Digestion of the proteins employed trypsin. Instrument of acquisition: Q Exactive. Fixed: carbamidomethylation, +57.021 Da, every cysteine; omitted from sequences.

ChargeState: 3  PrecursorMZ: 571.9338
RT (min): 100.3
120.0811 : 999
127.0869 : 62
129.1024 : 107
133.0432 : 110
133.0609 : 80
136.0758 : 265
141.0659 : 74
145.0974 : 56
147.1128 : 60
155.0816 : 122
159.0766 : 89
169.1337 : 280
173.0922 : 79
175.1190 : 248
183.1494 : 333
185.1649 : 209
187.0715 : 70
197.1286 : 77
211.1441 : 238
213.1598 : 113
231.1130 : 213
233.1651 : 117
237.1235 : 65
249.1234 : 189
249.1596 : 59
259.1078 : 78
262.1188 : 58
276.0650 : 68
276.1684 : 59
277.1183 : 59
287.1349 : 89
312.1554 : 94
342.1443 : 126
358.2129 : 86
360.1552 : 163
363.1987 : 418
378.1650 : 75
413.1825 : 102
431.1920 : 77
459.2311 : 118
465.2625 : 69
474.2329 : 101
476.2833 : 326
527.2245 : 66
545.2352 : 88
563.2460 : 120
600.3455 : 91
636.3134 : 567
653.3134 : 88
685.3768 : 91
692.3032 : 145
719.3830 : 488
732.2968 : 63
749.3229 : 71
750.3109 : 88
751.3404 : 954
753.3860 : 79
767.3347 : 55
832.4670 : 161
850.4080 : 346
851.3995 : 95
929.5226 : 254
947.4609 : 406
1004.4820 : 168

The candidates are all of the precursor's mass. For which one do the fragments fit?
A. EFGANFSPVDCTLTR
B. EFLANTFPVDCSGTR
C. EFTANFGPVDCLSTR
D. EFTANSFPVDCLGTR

The answer is C, EFTANFGPVDCLSTR.

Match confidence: near certain, 99%
Peak labels: 120.0811 -> Imm-F; 127.0869 -> int. GP-CO; 133.0432 -> Imm-C(cam); 145.0974 -> int. TA-CO; 155.0816 -> int. GP; 169.1337 -> int. PV-CO; 173.0922 -> int. TA; 175.1190 -> y_1; 197.1286 -> int. PV; 249.1234 -> a_2; 259.1078 -> b_2-H2O; 262.1188 -> int. NF; 276.0650 -> int. DC; 276.1684 -> y_2; 277.1183 -> b_2; 287.1349 -> int. TAN; 312.1554 -> int. PVD; 360.1552 -> b_3-H2O; 363.1987 -> y_3; 378.1650 -> b_3; 431.1920 -> b_4-H2O; 474.2329 -> y_8 2+; 476.2833 -> y_4; 545.2352 -> b_5-H2O; 563.2460 -> b_5; 636.3134 -> y_5; 692.3032 -> b_6-H2O; 749.3229 -> b_7-H2O; 750.3109 -> b_7-NH3; 751.3404 -> y_6; 767.3347 -> b_7; 850.4080 -> y_7; 947.4609 -> y_8; 1004.4820 -> y_9